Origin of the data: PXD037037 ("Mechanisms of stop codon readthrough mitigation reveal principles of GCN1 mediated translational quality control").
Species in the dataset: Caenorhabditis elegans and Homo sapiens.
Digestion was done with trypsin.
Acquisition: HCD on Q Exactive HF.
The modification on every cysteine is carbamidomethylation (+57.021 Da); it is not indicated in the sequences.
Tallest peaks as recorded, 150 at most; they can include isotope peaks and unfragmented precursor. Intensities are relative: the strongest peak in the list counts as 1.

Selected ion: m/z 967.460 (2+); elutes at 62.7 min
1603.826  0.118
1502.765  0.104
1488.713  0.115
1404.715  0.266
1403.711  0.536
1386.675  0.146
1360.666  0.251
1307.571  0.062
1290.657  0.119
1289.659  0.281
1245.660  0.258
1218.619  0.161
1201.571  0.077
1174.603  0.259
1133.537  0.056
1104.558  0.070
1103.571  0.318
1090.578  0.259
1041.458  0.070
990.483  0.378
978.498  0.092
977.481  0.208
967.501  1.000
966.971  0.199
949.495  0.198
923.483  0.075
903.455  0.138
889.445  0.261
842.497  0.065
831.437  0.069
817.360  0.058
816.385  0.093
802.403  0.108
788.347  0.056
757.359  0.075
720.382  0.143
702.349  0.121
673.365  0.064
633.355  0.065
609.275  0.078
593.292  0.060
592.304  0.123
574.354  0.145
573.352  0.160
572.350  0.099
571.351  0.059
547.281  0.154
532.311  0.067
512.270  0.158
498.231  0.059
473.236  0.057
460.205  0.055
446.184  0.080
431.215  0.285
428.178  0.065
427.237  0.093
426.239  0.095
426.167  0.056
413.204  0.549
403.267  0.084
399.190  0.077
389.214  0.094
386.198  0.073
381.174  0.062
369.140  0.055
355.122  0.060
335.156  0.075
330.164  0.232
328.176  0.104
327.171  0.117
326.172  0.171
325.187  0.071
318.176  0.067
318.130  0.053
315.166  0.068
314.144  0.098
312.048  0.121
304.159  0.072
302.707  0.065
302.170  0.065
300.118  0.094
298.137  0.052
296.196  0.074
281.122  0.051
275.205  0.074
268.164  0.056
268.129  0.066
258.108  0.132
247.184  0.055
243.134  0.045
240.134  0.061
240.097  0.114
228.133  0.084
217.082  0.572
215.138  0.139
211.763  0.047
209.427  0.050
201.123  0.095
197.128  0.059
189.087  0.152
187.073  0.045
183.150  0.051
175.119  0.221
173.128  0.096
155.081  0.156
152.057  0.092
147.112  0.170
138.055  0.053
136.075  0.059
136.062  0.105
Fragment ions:
y1+ +R 175.119
y2+ +E 304.159
y5+ +QQI 673.365
y6+ +E 802.403
y7+ +S 889.445
y8+ +T 990.483
y9+ +L 1103.571
y10+ +A 1174.603
y11+ +A 1245.660
y12+ +D 1360.666
y13+ +Q 1488.713
b2+ +ST 189.087
b3+ +E 318.130
b4+ +Q 446.184
b3-H2O+ 300.118
b4-H2O+ 428.178
int(DAA) 258.108
int(LTS) 302.170
int(LTSE) 431.215
Assignment: STEQQDAALTSEQQIER, probability 0.99
Intensity explained: 22%
Cleavages seen: 13 of 16
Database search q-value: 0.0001
From protein: J domain-containing protein (dnj-30, Q95Y44)
Taxon: Caenorhabditis elegans
Neutral mass: 1932.905 Da
Order not fixed by the main ion series: S1-T2, Q13-I15